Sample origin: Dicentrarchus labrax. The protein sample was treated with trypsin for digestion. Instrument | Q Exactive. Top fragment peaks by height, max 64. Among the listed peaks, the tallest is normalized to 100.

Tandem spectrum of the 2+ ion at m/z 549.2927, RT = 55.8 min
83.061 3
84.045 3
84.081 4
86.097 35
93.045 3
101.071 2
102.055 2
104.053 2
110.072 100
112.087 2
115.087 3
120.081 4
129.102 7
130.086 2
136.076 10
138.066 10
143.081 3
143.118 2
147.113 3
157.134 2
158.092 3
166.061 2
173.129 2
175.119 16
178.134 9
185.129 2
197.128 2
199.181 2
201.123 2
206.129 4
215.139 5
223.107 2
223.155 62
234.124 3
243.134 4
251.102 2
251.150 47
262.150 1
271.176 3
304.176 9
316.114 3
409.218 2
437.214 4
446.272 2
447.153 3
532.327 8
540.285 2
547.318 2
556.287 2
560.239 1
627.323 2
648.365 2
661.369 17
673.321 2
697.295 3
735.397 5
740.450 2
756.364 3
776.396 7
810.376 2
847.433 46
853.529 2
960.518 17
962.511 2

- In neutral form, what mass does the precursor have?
  It comes to 1096.571 Da, via (m/z − 1.00728) × 2.

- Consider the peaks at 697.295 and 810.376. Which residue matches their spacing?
  They sit 113.081 apart, and that matches leucine or isoleucine (L/I) (residue mass 113.084).

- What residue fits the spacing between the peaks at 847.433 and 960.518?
  Observed 113.085, residue mass 113.084, matched to leucine or isoleucine (L/I).

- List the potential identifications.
  HLADEMLLR
How sure: secure

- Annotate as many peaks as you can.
  110.072 is imm H | 223.155 is a2 | 251.150 is b2 | 847.433 is y7 | 86.097 is imm L/I | 960.518 is y8 | 661.369 is y5 | 175.119 is y1 | 304.176 is b3-H2O | 532.327 is y4 | 776.396 is y6 | 437.214 is b4 | 271.176 is y2-NH3 | 84.045 is imm E-H2O | 697.295 is b6 | 158.092 is y1-NH3 | 447.153 is internal ADEM | 316.114 is internal ADE | 810.376 is b7 | 540.285 is p-H2O++ | 157.134 is internal LA-CO | 112.087 is imm R-NH3 | 102.055 is imm E | 185.129 is internal LA | 104.053 is imm M | 409.218 is a4

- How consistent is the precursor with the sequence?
  We calculate m/z 549.2922, so the error is +0.8 ppm.

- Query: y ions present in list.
  y1, y4, y5, y6, y7 and y8.